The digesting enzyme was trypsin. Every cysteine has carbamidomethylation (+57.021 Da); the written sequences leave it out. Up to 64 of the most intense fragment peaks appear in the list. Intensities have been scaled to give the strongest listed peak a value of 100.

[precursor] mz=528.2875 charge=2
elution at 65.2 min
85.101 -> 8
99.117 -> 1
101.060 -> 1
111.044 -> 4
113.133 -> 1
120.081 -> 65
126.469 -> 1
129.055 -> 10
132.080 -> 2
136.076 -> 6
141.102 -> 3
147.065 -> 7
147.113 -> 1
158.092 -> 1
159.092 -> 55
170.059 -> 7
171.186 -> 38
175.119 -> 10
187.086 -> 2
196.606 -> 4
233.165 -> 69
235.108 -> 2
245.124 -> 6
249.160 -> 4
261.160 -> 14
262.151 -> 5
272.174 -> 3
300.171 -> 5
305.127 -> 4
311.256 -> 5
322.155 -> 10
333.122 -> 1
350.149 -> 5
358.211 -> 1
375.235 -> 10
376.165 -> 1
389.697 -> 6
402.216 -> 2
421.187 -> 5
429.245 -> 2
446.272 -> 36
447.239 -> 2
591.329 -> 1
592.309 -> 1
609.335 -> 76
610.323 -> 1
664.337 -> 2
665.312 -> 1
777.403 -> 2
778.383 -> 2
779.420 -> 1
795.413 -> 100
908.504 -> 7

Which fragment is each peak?
y1 175.119 | y2 262.151 | y3 375.235 | y4 446.272 | y5 609.335 | y6 795.413 | y7 908.504 | b2 261.160 | b3 447.239 | y1-NH3 158.092 | y2-NH3 245.124 | y3-NH3 358.211 | y4-NH3 429.245 | y5-H2O 591.329 | y5-NH3 592.309 | y6-H2O 777.403 | y6-NH3 778.383 | y6-NH3^2 389.697 | a2 233.165 | internal YA 235.108 | internal LW-CO 272.174 | internal LW 300.171 | internal WY-CO 322.155 | internal WY 350.149 | internal WYA 421.187 | Imm-F 120.081 | Imm-Y 136.076 | Imm-W 159.092

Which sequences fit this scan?
FLWYAISR
Reliability: 99%